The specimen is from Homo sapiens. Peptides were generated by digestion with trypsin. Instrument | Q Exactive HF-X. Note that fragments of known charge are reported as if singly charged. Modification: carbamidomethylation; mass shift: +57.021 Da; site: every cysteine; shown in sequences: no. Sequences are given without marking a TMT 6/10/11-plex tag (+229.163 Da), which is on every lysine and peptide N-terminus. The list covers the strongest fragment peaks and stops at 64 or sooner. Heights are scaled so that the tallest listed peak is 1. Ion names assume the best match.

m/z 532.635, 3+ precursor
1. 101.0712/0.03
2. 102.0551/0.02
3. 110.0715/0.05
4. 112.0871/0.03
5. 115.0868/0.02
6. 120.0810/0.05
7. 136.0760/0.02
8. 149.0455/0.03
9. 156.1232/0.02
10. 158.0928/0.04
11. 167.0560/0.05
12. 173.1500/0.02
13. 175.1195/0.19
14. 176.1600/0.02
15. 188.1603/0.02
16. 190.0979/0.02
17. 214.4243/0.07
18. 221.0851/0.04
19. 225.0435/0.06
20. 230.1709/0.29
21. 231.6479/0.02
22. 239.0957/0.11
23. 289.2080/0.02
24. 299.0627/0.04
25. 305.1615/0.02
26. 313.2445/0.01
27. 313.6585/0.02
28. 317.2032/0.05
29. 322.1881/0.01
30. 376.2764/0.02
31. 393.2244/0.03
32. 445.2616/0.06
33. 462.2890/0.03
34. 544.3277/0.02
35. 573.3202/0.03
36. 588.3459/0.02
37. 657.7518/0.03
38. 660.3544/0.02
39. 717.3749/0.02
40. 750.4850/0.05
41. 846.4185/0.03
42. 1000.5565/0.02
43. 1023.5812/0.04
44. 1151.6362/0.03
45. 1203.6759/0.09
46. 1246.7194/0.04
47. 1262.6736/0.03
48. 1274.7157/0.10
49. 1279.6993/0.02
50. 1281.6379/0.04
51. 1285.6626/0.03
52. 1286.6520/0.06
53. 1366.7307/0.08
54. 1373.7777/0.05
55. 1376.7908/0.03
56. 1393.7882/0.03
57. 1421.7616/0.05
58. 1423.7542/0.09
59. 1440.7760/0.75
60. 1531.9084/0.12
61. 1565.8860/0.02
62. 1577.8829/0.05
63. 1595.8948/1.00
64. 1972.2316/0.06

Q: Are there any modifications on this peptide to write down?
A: No, none.

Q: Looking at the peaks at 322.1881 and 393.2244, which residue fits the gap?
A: Between the peaks lies a gap of 71.0363, matching alanine (A), for which the residue mass is 71.0371.

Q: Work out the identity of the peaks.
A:
- 175.12: y1
- 322.19: y2
- 393.22: y3
- 750.49: y4
- 1023.58: y7
- 1151.64: y8
- 1279.70: y9
- 317.20: b1
- 445.26: b2
- 573.32: b3
- 660.35: b4
- 717.37: b5
- 846.42: b6
- 1203.68: b7
- 1274.72: b8
- 158.09: y1-NH3
- 305.16: y2-NH3
- 1262.67: y9-NH3
- 289.21: a1
- 1246.72: a8
- 1595.89: precursor
- 544.33: GEK internal
- 101.07: imm Q
- 102.06: imm E
- 112.09: imm R-NH3
- 120.08: imm F
- 230.17: whole tag

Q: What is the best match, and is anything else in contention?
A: SQQSGEKAFR (prob. 0.99)

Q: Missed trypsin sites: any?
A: No cut occurred after K7, so the count is 1.

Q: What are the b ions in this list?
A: b1, b2, b3, b4, b5, b6, b7 and b8.

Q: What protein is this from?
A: Zinc finger protein 143 (ZNF143, P52747), residues 229 to 238.

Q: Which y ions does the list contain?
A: y1, y2, y3, y4, y7, y8 and y9.